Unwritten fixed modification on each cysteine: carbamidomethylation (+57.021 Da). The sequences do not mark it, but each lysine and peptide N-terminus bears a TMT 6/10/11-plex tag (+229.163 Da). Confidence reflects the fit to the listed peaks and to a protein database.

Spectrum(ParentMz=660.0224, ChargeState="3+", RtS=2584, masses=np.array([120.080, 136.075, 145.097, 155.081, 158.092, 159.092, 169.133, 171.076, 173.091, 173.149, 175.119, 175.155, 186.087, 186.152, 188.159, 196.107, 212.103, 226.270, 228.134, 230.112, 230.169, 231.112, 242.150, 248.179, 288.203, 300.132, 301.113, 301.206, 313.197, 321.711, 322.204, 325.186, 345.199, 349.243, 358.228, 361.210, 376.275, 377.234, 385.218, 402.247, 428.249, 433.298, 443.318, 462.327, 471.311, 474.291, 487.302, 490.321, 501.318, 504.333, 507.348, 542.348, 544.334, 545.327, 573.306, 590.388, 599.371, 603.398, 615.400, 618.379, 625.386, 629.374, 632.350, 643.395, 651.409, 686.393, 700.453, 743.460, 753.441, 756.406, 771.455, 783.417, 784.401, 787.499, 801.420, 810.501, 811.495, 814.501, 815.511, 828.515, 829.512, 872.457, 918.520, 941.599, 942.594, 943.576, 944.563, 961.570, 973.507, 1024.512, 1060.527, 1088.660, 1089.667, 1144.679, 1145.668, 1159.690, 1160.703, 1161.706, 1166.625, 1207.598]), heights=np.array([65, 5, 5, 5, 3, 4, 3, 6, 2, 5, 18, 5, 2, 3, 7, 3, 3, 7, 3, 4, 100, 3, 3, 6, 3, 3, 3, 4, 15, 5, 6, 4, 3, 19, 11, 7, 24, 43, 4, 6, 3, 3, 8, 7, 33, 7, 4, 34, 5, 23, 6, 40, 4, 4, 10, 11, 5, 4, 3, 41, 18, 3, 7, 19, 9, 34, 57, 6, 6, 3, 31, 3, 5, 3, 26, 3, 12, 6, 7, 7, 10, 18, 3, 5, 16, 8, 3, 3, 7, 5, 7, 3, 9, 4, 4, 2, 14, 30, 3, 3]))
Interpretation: AGIATQFSTAN(deam)GQVNLR
Estimated confidence: very high
Modifications: deamidation on N11; Molecular formula: C82[13C]4H141N24[15N]O28; Mass error: -1.5 ppm; Intensity explained: 45%; Bond coverage: 16 of 16; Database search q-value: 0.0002; Observed mass: 1977.045 Da
Fragment annotation: 175.119 [y1] | 288.203 [y2] | 402.247 [y3] | 501.318 [y4] | 629.374 [y5] | 686.393 [y6] | 801.420 [y7] | 872.457 [y8] | 973.507 [y9] | 1060.527 [y10] | 1207.598 [y11] | 301.206 [b1] | 358.228 [b2] | 471.311 [b3] | 542.348 [b4] | 643.395 [b5] | 771.455 [b6] | 918.520 [b7] | 158.092 [y1-NH3] | 385.218 [y3-NH3] | 784.401 [y7-NH3] | 625.386 [b5-H2O] | 753.441 [b6-H2O] | 443.318 [a3] | 615.400 [a5] | 743.460 [a6] | 242.150 [internal GIA] | 301.113 [internal N(deam)GQ] | 120.080 [imm(F)] | 230.169 [whole tag]

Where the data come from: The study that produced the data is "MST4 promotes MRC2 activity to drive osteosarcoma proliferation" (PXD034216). The sample was sourced from Homo sapiens. Conditions of this sample: strain: SaOS-2; material: osteosarcoma cells; tmt mix: MST4 overexpression and empty vector control, three replicates each. Enzyme used for proteolysis: trypsin. The instrument was Orbitrap Fusion, and the fragmentation method was HCD.